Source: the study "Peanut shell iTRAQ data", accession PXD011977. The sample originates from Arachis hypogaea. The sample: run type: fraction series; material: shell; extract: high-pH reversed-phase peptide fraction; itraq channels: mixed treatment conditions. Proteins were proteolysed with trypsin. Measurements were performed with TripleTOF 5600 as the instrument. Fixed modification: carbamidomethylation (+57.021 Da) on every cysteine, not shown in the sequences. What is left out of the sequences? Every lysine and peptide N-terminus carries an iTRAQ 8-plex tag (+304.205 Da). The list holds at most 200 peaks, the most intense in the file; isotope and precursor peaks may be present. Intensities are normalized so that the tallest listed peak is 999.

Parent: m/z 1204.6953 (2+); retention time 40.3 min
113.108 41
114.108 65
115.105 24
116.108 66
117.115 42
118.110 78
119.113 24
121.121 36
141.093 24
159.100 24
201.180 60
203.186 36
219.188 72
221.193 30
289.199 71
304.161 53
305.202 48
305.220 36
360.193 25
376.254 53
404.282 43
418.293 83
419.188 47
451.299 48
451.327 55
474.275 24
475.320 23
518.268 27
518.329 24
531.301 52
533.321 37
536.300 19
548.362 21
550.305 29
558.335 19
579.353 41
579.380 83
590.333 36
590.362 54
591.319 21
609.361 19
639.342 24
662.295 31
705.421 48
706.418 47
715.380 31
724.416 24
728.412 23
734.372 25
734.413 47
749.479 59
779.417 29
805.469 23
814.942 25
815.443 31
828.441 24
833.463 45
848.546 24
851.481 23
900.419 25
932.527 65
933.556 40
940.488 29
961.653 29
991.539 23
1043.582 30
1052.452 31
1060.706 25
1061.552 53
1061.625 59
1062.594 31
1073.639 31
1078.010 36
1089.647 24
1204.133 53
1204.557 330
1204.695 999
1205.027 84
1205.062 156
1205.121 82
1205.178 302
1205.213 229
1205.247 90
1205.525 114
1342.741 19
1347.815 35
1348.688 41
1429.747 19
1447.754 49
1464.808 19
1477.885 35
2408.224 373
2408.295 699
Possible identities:
#1 LGDGSVVEADTVIVGIGAK | very strong, 99%
Modifications: only the fixed ones; Formula: C92[13C]14H182N26[15N]2O34; Calculated monoisotopic mass: 2407.3784 Da; Precursor error: -1.0 ppm; Explained intensity: 32%; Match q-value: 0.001; Residues the ladder does not order: G4-V6, A9-T11, G15-I16, G17-A18
Fragment annotation: 451.327: y1, 579.380: y3, 749.479: y5, 848.546: y6, 961.653: y7, 1060.706: y8, 1347.815: y11, 418.293: b1, 475.320: b2, 590.333: b3, 833.463: b6, 932.527: b7, 1348.688: b11, 1447.754: b12, 815.443: b6-H2O, 1043.582: b8-H2O, 1429.747: b12-H2O, 805.469: a6, 1204.695: parent 2+, 113.108: tag reporter, 114.108: tag reporter, 115.105: tag reporter, 116.108: tag reporter, 117.115: tag reporter, 118.110: tag reporter, 119.113: tag reporter, 121.121: tag reporter